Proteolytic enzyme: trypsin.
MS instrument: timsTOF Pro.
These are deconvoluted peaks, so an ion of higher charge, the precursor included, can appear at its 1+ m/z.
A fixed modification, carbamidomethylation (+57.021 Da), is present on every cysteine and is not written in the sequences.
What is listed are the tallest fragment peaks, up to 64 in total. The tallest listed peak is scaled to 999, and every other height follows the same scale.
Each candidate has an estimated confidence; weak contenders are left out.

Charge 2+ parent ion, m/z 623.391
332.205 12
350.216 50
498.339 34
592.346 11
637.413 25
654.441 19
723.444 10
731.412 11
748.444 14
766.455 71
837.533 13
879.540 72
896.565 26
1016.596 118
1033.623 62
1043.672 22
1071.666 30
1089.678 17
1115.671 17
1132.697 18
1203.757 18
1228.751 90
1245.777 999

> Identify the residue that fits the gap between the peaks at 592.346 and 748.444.
The step is 156.098; arginine (R) has residue mass 156.101 and matches it.

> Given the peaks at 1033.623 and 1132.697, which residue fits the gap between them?
That is a gap of 99.074, so it matches valine (V) (residue mass 99.068).

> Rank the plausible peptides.
LVHIERPILR
Confidence: secure
Not ruled out: none found

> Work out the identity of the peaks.
1245.777: p, 1016.596: y8-NH3, 879.540: y7-NH3, 766.455: y6-NH3, 1033.623: y8, 350.216: b3, 498.339: y4, 1071.666: b9, 896.565: y7, 637.413: y5-NH3, 1043.672: a9, 654.441: y5, 1132.697: y9, 1115.671: y9-NH3, 748.444: b6, 332.205: b3-H2O, 592.346: b5, 731.412: b6-NH3

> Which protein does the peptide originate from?
Aspartyl aminopeptidase (Dnpep, Q9Z2W0), residues 152 to 161 (not unique: other genes encoding it, 1).

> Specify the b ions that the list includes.
b3, b5, b6 and b9.

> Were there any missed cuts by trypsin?
No.

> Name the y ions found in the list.
y4, y5, y7, y8 and y9.